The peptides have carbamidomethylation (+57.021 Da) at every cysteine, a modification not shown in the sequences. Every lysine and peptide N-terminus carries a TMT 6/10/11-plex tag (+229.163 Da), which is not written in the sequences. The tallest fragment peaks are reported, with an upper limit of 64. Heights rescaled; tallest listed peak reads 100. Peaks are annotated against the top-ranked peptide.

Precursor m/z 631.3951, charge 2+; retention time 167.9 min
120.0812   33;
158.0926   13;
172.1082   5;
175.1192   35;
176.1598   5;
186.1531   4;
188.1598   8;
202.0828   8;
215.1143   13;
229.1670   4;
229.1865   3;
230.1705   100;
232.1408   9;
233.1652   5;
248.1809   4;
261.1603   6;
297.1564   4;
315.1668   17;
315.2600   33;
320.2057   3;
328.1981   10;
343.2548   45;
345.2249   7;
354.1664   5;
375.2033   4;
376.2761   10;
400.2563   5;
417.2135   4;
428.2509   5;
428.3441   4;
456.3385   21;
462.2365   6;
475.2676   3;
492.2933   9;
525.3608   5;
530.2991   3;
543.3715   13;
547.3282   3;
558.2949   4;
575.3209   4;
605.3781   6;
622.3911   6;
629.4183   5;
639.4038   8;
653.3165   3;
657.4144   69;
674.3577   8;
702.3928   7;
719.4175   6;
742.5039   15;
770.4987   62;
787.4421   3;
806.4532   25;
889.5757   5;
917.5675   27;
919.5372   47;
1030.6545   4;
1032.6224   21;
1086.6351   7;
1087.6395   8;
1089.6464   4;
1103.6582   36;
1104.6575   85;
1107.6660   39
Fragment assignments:
ion	m/z
y1	175.1192
y2	232.1408
y3	345.2249
y4	492.2933
y5	605.3781
y6	719.4175
y7	806.4532
y8	919.5372
b1	343.2548
b2	456.3385
b3	543.3715
b4	657.4144
b5	770.4987
b6	917.5675
b7	1030.6545
y1-NH3	158.0926
y2-NH3	215.1143
y3-NH3	328.1981
y4-NH3	475.2676
y6-NH3	702.3928
b3-H2O	525.3608
b4-H2O	639.4038
a1	315.2600
a2	428.3441
a4	629.4183
a5	742.5039
a6	889.5757
parent-H2O^2	622.3911
int(SN)	202.0828
int(LF-CO)	233.1652
int(LF)	261.1603
int(ISN-H2O)	297.1564
int(ISN)	315.1668
int(NLF)	375.2033
int(ISNL)	428.2509
int(SNLF)	462.2365
F immonium	120.0812
intact tag	230.1705
Hits:
- IISNLFLGR (very strong, 99%)
Chemical formula: C56[13C]4H101N14[15N]O14
Calculated mass: 1260.7757 Da
Mass error: -0.0 ppm
Explained intensity: 71%
Cleavages seen: 8 of 8
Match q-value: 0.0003
Order not fixed by the main ion series: none

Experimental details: Organism(s): Homo sapiens. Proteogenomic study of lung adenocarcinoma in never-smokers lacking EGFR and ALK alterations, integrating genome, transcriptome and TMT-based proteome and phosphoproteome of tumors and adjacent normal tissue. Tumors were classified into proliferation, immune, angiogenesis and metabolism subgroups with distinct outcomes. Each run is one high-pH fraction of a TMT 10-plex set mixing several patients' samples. The sample: material: lung tissue; clinical group: never-smoker lung adenocarcinoma without EGFR or ALK alteration; extract: tryptic peptides, high-pH reversed-phase fraction, global proteome; fraction: 11. Cleavage enzyme: trypsin. Data were collected with HCD fragmentation on Q Exactive.